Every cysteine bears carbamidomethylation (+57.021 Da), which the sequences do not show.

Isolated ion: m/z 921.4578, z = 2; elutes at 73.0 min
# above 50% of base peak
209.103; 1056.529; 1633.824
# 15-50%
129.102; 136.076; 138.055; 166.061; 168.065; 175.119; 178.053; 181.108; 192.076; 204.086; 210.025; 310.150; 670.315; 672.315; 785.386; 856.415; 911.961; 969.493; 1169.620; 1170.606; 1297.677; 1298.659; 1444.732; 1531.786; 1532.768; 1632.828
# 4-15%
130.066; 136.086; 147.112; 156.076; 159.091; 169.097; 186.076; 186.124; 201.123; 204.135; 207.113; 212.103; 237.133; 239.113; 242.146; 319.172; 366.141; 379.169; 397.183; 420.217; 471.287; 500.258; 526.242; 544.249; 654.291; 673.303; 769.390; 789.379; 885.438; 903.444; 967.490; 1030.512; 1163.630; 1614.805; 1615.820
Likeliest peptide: AHTSFQISLSVSYTGSR selected as M+1 (prob. 0.90)
Theoretical neutral mass: 1839.9115 Da; Explained intensity: 64%; Backbone bonds with an ion: 14 of 16; Source protein: Alpha-2-macroglobulin (A2M, P01023); Residues: 1357-1373; Protein's organism: Homo sapiens; Observed mass: 1840.901 Da (M+1 peak)
Interpreted peaks: imm Y 136.076; y1 175.119; a2 181.108; internal IS 201.123; b2 209.103; internal HT 239.113; b3 310.150; y3 319.172; b4-H2O 379.169; b4 397.183; y4 420.217; b5-H2O 526.242; b5 544.249; b6-H2O 654.291; y6 670.315; b6 672.315; y7 769.390; b7 785.386; y8 856.415; y16++ 885.438; p-H2O++ 911.961; b9-H2O 967.490; y9 969.493; y10 1056.529; y11 1169.620; y12 1297.677; y13 1444.732; y14 1531.786; y15-H2O 1614.805; y15-NH3 1615.820; y15 1632.828; y15 iso1 1633.824

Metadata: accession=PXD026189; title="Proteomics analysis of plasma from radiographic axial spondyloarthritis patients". organism=Homo sapiens. Recorded for this sample: material: depleted plasma; treatment: adalimumab; clinical group: axial spondyloarthritis, non-responder. The protease here was trypsin. Instrument for these spectra: Q Exactive HF.